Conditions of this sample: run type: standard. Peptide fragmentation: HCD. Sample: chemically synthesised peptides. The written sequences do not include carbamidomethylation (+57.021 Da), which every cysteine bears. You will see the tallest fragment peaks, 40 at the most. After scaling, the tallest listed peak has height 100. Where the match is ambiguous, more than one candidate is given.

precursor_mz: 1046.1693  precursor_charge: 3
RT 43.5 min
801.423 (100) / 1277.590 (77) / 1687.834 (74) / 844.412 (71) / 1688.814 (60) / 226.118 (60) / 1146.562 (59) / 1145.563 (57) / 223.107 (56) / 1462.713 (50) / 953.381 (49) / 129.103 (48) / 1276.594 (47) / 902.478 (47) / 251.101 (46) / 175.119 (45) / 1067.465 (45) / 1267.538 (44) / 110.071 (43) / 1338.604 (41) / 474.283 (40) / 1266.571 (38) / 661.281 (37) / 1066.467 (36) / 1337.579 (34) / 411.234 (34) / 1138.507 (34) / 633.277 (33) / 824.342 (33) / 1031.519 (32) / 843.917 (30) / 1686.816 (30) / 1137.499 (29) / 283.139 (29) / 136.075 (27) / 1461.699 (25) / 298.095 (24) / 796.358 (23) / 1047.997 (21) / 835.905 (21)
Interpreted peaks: 175.12 [y1 +R], 474.28 [y3 +WL], 801.42 [y6 +PTE], 902.48 [y7 +T], 1031.52 [y8 +E], 1145.56 [y9 +N], 1276.59 [y10 +M], 1461.70 [y12 +GK], 1686.82 [y14 +PQ], 843.92 [y14++], 251.10 [b2 +SY], 661.28 [b5 +LCH], 824.34 [b6 +Y], 953.38 [b7 +E], 1066.47 [b8 +L], 1137.50 [b9 +A], 1266.57 [b10 +E], 1337.58 [b11 +A], 223.11 [a2], 633.28 [a5], 226.12 [PQ internal], 283.14 [PQG internal], 298.10 [CH internal], 411.23 [PQGK internal], 110.07 [immonium H], 136.08 [immonium Y], 1067.47 [b8 iso1], 1138.51 [b9 iso1], 1146.56 [y9 iso1]
Best candidate: SYLCHYELAEALPQGKMNETPTEWLR
Probability: 99%
Mass error: +2.1 ppm
Intensity explained: 69%
Order not shown by the fragments: S1-Y2, L3-H5, P13-Q14, G15-K16, P21-E23, W24-L25